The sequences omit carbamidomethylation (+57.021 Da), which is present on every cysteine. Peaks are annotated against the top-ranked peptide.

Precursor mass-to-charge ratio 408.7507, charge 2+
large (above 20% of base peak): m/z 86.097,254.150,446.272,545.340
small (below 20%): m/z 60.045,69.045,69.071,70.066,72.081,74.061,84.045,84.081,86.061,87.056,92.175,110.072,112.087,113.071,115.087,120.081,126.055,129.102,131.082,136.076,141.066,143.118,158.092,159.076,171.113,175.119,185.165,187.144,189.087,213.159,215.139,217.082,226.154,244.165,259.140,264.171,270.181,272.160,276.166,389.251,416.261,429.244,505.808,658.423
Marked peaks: immonium V 72.081; immonium T 74.061; immonium L/I 86.097; immonium R-NH3 112.087; a2 131.082; b2-H2O 141.066; internal GL-CO 143.118; y1-NH3 158.092; b2 159.076; internal GL 171.113; y1 175.119; internal IV-CO 185.165; internal TI-CO 187.144; internal IV 213.159; internal TI 215.139; a3 244.165; b3-H2O 254.150; y2-NH3 259.140; y5-H2O++ 264.171; internal IVG 270.181; b3 272.160; y2 276.166; y3 389.251; y4-NH3 429.244; y4 446.272; y5 545.340; y6 658.423
Candidate: GTIVGLTR (secure, 99%)
Chemical formula: C35H65N11O11
Precursor error: +0.4 ppm
Explained intensity: 86%

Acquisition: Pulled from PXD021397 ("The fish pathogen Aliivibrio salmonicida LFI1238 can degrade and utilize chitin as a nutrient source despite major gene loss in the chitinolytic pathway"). Sample species: Aliivibrio salmonicida LFI1238. Conditions of this sample: strain: LFI1238; medium: minimal medium with 1% beta-chitin as sole carbon source; time: mid-exponential phase. Protein cleavage by trypsin. Spectra were acquired by HCD fragmentation; the instrument was Q Exactive.